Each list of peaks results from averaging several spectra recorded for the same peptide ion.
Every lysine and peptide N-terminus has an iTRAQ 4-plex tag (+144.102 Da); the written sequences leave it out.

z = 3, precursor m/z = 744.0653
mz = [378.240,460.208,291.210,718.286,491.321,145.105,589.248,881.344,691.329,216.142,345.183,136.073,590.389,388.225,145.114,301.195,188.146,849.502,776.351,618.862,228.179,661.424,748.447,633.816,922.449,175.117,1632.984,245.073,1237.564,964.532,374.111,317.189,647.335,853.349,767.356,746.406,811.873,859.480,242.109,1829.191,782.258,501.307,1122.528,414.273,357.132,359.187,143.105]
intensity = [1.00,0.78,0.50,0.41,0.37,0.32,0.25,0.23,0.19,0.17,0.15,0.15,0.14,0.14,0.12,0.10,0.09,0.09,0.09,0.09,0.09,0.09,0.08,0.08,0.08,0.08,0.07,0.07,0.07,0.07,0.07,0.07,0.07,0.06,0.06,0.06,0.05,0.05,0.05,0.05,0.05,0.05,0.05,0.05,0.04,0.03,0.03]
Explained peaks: 136.073 = immonium Y | 145.105 = intact tag | 188.146 = a1 | 216.142 = b1 | 245.073 = internal ED | 291.210 = y1 | 317.189 = a2 | 345.183 = b2 | 359.187 = internal TSAV | 374.111 = internal EDE | 378.240 = y2 | 388.225 = internal KD | 460.208 = b3 | 491.321 = y3 | 501.307 = internal IKD | 589.248 = b4 | 590.389 = y4 | 618.862 = y9^2 | 633.816 = b8^2 | 661.424 = y5 | 691.329 = b9^2 | 718.286 = b5 | 811.873 = b12-H2O^2 | 849.502 = y7 | 853.349 = a6 | 881.344 = b6 | 964.532 = y8
Match: AEDEEYIKDTSAVISK (prob. 99%)
Modified residues: only the fixed ones | Intensity explained: 81% | Bonds covered: 14 of 15 | From protein: Photosystem II repair protein PSB27-H1, chloroplastic (PSB27-1, Q9LR64) | Position in protein: 69-84 | Order not shown by the fragments: T10-S11

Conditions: The origin of the sample is Arabidopsis thaliana. Fragmentation technique: HCD.